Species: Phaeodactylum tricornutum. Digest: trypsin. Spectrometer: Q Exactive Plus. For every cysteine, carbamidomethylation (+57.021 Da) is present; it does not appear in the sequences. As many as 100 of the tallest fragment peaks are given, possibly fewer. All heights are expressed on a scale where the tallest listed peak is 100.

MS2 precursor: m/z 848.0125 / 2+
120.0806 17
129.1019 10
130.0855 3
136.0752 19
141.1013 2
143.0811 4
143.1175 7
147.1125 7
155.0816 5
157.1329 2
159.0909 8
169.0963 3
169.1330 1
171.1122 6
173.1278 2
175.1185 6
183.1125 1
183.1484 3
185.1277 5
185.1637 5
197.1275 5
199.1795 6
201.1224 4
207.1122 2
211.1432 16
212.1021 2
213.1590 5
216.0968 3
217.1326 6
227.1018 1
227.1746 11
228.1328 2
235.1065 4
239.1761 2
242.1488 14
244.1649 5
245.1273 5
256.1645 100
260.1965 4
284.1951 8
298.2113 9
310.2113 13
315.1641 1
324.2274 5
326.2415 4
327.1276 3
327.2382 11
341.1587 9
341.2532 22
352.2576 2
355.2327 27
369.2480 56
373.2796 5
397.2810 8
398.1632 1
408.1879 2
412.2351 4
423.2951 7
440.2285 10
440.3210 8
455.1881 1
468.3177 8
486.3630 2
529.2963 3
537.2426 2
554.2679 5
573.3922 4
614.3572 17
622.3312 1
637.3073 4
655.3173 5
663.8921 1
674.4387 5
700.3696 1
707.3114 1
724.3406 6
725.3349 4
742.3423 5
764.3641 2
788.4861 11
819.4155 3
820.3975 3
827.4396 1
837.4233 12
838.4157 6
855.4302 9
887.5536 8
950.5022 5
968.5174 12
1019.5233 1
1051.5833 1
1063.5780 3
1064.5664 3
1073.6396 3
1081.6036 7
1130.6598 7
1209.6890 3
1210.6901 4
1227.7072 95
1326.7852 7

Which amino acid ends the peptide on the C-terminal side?
Lysine, symbol K.

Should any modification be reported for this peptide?
No, there is none to report.

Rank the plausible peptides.
AALLVPGWVNTSILLK, probability 99%

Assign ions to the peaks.
147.1125,y1
260.1965,y2
373.2796,y3
486.3630,y4
573.3922,y5
674.4387,y6
788.4861,y7
887.5536,y8
1073.6396,y9
1130.6598,y10
1227.7072,y11
614.3572,y11^2
1326.7852,y12
663.8921,y12^2
143.0811,b2
256.1645,b3
369.2480,b4
468.3177,b5
129.1019,y1-H2O
130.0855,y1-NH3
1209.6890,y11-H2O
1210.6901,y11-NH3
341.2532,a4
440.3210,a5
155.0816,int(PG)
157.1329,int(AL-CO)
169.1330,int(VP-CO)
173.1278,int(SI-CO)
183.1125,int(SI-H2O)
185.1277,int(AL)
185.1637,int(LV-CO)
197.1275,int(VP)
199.1795,int(LL-CO)
201.1224,int(SI)
213.1590,int(LV)
216.0968,int(NT)
227.1746,int(LL)
298.2113,int(ALL)
310.2113,int(LVP)
315.1641,int(VNT)
326.2415,int(LLV)
341.1587,int(PGW)
397.2810,int(ALLV)
423.2951,int(LLVP)
440.2285,int(VPGW)
554.2679,int(PGWVN)
655.3173,int(PGWVNT)
159.0909,immonium W

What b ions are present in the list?
b2, b3, b4 and b5.

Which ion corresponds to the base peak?
The ion observed at m/z 256.1645 is b3. It represents the first 3 residues (AAL), charge 1+.

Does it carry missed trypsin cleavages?
None were missed.

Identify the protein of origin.
Uncharacterized protein (PTTT1_LOCUS54637, A0A8J9X900), residues 205 to 220.